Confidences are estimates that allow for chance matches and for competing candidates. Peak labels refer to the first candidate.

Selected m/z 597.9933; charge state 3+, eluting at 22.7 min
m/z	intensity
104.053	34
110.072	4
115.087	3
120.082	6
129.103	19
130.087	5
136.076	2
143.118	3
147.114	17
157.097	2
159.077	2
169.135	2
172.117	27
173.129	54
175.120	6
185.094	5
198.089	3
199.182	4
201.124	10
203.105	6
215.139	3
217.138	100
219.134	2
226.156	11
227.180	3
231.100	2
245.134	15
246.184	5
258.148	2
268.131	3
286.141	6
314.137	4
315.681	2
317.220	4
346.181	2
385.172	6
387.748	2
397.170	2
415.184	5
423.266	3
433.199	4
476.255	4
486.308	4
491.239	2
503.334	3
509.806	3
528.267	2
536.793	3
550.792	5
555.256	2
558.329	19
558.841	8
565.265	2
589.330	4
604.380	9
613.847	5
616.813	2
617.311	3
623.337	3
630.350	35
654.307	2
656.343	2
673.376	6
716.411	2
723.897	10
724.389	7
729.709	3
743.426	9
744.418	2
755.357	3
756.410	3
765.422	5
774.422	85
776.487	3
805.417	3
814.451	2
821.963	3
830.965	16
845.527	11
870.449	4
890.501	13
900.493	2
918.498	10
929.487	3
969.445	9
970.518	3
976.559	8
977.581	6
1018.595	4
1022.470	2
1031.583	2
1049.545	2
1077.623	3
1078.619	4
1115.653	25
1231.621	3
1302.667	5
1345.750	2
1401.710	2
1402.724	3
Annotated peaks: y1 +K (147.114), y2 +V (246.184), y3 +A (317.220), y6 +PSE (630.350), y6^2+ (315.681), y7 +I (743.426), y8 +F (890.501), y9 +K (1018.595), y9^2+ (509.806), y10 +P (1115.653), y10^2+ (558.329), y12 +TE (1345.750), y12^2+ (673.376), y13^2+ +T (723.897), y14^2+ +T (774.422), y15^2+ +I (830.965), b2 +MI (245.134), b3 +T (346.181), b9 (1049.545), y1-H2O (129.103), y1-NH3 (130.087), y5-H2O^2+ (258.148), y11-H2O^2+ (613.847), y14-H2O^2+ (765.422), y15-H2O^2+ (821.963), a2 (217.138), PS-CO internal (157.097), PS internal (185.094), TT internal (203.105), IT internal (215.139), PK internal (226.156), TE internal (231.100), PSE internal (314.137), PSEA internal (385.172), TTTE internal (433.199), PKFI internal (486.308), imm. M (104.053), imm. F (120.082)
Putative peptide: MITTTEPKFIPSEAVK
How sure: confident, 99%
Next best: n/a
Chemical formula: C81H134N18O25S | Explained intensity: 62% | Cleavages seen: 12 of 15 | Measured neutral mass: 1790.958 Da | Residues the ladder does not order: T5-E6, P11-E13

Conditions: The analysed material came from Acididesulfobacillus acetoxydans. The protease used was trypsin. The measurements used Orbitrap Exploris 480 as the mass spectrometer and HCD for fragmentation.